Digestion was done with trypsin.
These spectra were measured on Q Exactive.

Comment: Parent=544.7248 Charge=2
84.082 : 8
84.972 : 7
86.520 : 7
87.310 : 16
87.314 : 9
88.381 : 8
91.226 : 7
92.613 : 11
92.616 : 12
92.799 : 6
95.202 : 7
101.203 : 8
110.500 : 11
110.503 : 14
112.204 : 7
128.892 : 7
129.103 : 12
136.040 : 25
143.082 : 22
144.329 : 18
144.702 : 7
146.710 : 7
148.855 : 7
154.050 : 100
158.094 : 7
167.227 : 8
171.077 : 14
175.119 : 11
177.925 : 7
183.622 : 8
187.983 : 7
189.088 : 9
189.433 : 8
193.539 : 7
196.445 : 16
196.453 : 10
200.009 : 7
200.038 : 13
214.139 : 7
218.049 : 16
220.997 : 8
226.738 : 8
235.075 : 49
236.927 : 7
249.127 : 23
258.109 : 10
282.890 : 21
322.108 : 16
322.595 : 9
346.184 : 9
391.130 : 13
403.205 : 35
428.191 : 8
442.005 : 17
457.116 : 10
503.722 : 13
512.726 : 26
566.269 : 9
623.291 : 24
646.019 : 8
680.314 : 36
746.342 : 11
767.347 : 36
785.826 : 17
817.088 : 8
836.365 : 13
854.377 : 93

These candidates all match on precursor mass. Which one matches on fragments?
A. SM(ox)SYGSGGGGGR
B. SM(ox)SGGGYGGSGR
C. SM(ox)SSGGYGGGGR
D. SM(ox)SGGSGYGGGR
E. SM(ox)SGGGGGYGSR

Choose C, SM(ox)SSGGYGGGGR.

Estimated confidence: confident
Labelled peaks:
y1-NH3: 158.094
b2-CH4SO: 171.077
y1: 175.119
b2: 235.075
b3-CH4SO: 258.109
b3: 322.108
y4: 346.184
b4-H2O: 391.130
y5: 403.205
prec-CH4SO^2: 512.726
y6: 566.269
y7: 623.291
y8: 680.314
y9: 767.347
y10-H2O: 836.365
y10: 854.377